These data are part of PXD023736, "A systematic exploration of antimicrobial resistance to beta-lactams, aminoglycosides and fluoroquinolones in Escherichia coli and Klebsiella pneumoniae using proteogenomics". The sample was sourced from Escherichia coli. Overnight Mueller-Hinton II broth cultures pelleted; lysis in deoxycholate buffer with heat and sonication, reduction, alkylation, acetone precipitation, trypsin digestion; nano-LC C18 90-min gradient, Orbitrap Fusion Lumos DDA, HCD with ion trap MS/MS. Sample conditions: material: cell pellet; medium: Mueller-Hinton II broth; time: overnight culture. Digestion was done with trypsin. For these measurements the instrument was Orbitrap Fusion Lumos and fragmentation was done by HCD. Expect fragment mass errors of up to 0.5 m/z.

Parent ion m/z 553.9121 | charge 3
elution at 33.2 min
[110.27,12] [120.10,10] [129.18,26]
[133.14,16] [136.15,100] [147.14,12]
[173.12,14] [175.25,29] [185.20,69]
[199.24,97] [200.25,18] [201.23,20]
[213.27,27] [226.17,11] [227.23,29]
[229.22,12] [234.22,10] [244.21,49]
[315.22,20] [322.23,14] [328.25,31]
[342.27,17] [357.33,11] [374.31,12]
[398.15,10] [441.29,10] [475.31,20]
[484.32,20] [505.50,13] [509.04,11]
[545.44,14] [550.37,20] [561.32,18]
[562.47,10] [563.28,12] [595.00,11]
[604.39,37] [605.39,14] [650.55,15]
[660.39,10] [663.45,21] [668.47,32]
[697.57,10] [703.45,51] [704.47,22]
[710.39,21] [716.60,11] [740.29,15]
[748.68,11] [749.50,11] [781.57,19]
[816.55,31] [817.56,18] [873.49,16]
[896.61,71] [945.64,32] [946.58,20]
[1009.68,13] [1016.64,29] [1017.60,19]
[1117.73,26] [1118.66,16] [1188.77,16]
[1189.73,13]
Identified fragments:
175.25,y1
563.28,y4
710.39,y5
873.49,y6
110.27,immonium H
120.10,immonium F
136.15,immonium Y
Best hit: YN[Deamidated]GTVNHYFLC[Carbamidomethyl]DR
Posterior probability: 95%
Calculated mass: 1658.7147 Da
Precursor mass error: -0.2 ppm
Share of listed intensity explained: 14%
Backbone bonds with an ion: 4 of 12
Source protein: NADH-quinone oxidoreductase subunit G (nuoG, Q8XCX2)
Taxon: Escherichia coli
Order taken from the database: Y1-H7, L10-D12